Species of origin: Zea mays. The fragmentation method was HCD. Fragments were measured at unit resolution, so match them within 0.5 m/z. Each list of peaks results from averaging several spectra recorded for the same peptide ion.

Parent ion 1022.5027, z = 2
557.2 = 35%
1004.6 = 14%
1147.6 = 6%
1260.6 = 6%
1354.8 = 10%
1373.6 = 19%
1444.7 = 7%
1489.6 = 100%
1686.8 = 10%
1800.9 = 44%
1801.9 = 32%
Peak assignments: b16 1800.9; b16 13C 1801.9; b12 1373.6; y12 1354.8; b15 1686.8
Suggested sequence: YTTRPAPEETINDPTNPK
Posterior probability: 60%